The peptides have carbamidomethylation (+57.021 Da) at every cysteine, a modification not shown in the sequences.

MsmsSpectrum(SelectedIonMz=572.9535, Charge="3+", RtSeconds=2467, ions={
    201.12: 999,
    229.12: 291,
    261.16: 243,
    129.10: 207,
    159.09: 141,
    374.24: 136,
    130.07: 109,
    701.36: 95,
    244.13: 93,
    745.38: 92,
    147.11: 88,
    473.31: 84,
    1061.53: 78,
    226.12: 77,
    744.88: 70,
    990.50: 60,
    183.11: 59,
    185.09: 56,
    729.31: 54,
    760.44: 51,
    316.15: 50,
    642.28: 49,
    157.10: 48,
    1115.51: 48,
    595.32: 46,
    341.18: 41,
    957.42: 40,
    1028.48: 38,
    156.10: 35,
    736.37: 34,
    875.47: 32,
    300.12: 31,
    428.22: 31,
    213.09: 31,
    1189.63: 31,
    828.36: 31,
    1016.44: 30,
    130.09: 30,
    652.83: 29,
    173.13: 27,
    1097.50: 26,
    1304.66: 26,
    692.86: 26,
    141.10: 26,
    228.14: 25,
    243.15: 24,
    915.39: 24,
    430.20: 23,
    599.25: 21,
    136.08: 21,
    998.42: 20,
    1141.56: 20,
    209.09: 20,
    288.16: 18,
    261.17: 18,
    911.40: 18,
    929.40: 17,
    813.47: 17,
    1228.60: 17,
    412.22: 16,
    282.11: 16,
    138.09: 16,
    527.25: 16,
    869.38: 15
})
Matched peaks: y1-H2O (129.10), y1-NH3 (130.09), y1 (147.11), internal SP-CO (157.10), imm(W) (159.09), internal SP (185.09), a2 (201.12), internal PD (213.09), internal IN (228.14), b2 (229.12), y2-H2O (243.15), y2-NH3 (244.13), y2 (261.16), internal SPD-H2O (282.11), a3 (288.16), internal SPD (300.12), b3 (316.15), internal PDK (341.18), y3 (374.24), internal PDKA (412.22), internal SPDK (428.22), internal DKAD (430.20), y4 (473.31), internal PDKAD (527.25), y10++ (595.32), internal PDKADD (642.28), y11++ (652.83), y12++ (701.36), y13++ (744.88), y13++ 13C (745.38), y6 (760.44), y7 (875.47), b9 (957.42), y8 (990.50), y9 (1061.53), y10 (1189.63), y11 (1304.66)
Likeliest peptide: DLSPDKADDWTVINK
Conf.: 0.99
PTMs: none | Error: +1.2 ppm | Intensity explained: 80% | From protein: Sequestosome-1-like isoform X1 (LOC113496361, A0A7E5VT66) | Residues: 413-427 | Taxon: Trichoplusia ni | Order not fixed by the main ion series: D1-L2, W10-T11

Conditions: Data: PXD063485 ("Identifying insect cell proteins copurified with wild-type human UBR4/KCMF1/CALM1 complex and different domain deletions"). Species sampled: Trichoplusia ni. Sample details: strain: High Five cells; material: purified recombinant human UBR4/KCMF1/CALM1 complex with copurified insect proteins; extract: HisTrap affinity and size-exclusion purification. For digestion, trypsin was used. Instrument and fragmentation method: Orbitrap Exploris 480, HCD.